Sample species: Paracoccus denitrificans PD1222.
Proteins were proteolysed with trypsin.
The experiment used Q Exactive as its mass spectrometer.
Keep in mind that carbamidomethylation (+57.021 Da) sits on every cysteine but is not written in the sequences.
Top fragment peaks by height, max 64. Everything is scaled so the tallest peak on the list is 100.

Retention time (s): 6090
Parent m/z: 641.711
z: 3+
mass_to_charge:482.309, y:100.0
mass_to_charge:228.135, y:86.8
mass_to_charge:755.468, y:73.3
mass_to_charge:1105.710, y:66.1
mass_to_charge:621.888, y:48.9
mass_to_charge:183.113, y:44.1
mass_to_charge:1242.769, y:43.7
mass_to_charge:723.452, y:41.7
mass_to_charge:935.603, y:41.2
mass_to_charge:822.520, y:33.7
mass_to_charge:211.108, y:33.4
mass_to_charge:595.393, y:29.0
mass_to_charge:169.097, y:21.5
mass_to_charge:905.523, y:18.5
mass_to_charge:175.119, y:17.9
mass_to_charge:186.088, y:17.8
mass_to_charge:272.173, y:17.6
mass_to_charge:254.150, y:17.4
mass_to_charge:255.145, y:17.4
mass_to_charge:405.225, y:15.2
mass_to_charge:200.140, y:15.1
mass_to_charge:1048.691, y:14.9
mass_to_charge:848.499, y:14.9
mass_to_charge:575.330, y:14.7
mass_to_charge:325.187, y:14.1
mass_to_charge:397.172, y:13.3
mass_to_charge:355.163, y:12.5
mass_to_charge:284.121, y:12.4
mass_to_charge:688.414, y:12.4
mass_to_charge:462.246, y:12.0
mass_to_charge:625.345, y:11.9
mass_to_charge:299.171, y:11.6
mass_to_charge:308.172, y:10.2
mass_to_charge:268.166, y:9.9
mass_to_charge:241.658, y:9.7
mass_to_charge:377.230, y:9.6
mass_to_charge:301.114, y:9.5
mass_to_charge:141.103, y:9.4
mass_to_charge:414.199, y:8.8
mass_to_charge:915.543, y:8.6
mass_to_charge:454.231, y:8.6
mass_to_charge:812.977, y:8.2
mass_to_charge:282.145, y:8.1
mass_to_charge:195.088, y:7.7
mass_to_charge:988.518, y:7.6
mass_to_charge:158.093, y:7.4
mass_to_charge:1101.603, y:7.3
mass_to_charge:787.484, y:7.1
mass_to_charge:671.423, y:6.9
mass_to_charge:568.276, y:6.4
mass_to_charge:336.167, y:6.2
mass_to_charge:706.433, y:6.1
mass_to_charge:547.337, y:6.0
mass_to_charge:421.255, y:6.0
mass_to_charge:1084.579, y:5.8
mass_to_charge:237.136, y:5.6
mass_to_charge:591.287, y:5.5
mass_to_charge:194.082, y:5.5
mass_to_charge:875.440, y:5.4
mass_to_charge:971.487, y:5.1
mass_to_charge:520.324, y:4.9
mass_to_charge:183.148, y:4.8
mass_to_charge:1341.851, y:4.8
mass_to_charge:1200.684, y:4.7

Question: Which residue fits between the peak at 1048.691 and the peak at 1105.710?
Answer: The spacing comes out at 57.019. That corresponds to glycine (G), residue mass 57.021.

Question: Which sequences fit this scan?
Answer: {"LNADPAVHGILVQLPLPR": "99%"}

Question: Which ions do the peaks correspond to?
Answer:
mz,ion
175.119,y1 +R
272.173,y2 +P
482.309,y4 +PL
241.658,y4^2
595.393,y5 +L
723.452,y6 +Q
822.520,y7 +V
935.603,y8 +L
1048.691,y9 +I
1105.710,y10 +G
1242.769,y11 +H
621.888,y11^2
671.423,y12^2 +V
755.468,y14^2 +PA
812.977,y15^2 +D
848.499,y16^2 +A
905.523,y17^2 +N
228.135,b2 +LN
299.171,b3 +A
414.199,b4 +D
875.440,b9
988.518,b10 +I
1101.603,b11 +L
1200.684,b12 +V
158.093,y1-NH3
255.145,y2-NH3
211.108,b2-NH3
282.145,b3-NH3
397.172,b4-NH3
971.487,b10-NH3
1084.579,b11-NH3
200.140,a2
141.103,int(PA-CO)
169.097,int(PA)
186.088,int(NA)
195.088,int(HG)
237.136,int(VH)
268.166,int(PAV)
301.114,int(NAD)
308.172,int(AVH)
355.163,int(ADPA)
405.225,int(PAVH)
421.255,int(HGIL)
462.246,int(PAVHG)
575.330,int(PAVHGI)

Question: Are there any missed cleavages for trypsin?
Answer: Missed cleavages: none.